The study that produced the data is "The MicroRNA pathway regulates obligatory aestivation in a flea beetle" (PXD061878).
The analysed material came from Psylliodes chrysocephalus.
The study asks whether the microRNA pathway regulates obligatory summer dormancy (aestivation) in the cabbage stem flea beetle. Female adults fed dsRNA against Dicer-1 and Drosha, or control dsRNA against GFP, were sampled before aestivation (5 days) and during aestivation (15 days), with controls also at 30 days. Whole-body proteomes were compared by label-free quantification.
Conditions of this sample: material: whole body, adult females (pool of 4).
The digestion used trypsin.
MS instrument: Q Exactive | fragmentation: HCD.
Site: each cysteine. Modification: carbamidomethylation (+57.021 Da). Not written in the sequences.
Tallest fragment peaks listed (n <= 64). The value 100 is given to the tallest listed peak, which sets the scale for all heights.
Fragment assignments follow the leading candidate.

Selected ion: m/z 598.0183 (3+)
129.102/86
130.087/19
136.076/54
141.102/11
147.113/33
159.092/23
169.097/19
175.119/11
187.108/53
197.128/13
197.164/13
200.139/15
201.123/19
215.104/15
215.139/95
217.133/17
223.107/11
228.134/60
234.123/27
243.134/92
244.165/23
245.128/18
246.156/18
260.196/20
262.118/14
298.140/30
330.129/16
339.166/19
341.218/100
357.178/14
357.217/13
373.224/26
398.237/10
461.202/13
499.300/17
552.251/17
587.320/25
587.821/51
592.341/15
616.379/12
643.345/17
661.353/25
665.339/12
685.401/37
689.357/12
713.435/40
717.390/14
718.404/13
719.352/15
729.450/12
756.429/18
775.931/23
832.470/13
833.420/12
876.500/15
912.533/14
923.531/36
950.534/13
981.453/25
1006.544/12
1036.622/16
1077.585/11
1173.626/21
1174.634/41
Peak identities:
m/z 147.113: y1
m/z 260.196: y2
m/z 729.450: y6
m/z 923.531: y8
m/z 1036.622: y9
m/z 718.404: y13 2+
m/z 775.931: y14 2+
m/z 832.470: y15 2+
m/z 357.217: b3
m/z 643.345: b6
m/z 756.429: b7
m/z 717.390: b13 2+
m/z 129.102: y1-H2O
m/z 130.087: y1-NH3
m/z 592.341: prec-NH3 3+
Assignment: KIDATNIIGHIQEVLK (very strong)
Formula: C80H138N22O24 | Calculated mass: 1791.0254 Da | Error: +4.3 ppm | Bond coverage: 10 of 15 | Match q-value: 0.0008 | From protein: transketolase (PSYICH_LOCUS14143, A0A9P0DD90) | Species: Psylliodes chrysocephalus | Observed mass: 1791.033 Da | Peptide ends: one end was not made by the enzyme | Order taken from the database: A4-N6, G9-H10, I11-E13